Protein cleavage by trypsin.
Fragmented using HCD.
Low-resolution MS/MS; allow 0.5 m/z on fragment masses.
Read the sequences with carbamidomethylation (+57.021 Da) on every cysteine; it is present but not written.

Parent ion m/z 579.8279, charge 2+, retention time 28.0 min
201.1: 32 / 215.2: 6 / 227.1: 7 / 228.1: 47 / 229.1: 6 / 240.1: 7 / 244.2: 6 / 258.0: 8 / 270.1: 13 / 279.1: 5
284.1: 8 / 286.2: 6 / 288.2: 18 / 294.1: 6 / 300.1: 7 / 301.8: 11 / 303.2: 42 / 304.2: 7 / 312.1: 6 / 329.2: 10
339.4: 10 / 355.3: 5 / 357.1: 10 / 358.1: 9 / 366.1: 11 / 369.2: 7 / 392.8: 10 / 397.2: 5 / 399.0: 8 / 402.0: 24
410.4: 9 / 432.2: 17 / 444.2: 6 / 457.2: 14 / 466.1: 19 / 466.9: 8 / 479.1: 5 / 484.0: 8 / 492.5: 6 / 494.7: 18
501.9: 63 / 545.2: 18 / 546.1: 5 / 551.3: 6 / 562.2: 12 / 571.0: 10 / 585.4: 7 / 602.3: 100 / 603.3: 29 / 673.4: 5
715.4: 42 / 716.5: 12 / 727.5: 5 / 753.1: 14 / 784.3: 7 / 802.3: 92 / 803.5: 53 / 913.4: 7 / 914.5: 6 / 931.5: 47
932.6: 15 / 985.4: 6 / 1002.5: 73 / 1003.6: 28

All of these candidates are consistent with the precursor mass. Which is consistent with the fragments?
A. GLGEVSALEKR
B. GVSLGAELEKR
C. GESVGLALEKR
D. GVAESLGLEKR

Choose D, GVAESLGLEKR. The b and y ions that match come to 13 for A, 12 for B, 6 for C and 19 for D.

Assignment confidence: 0.99
Peak labels:
- b3, 228.1
- y2-NH3, 286.2
- y5^2, 301.8
- y2, 303.2
- a4, 329.2
- b4, 357.1
- y7^2, 402.0
- y3, 432.2
- b5, 444.2
- y8-H2O^2, 457.2
- y9^2, 501.9
- y4, 545.2
- y4 M+1, 546.1
- y10^2, 551.3
- precursor-H2O^2, 571.0
- y5-NH3, 585.4
- y5, 602.3
- y5 M+1, 603.3
- y6, 715.4
- y6 M+1, 716.5
- b8, 727.5
- y7, 802.3
- y7 M+1, 803.5
- y8-H2O, 913.4
- y8, 931.5
- y8 M+1, 932.6
- y9, 1002.5
- y9 M+1, 1003.6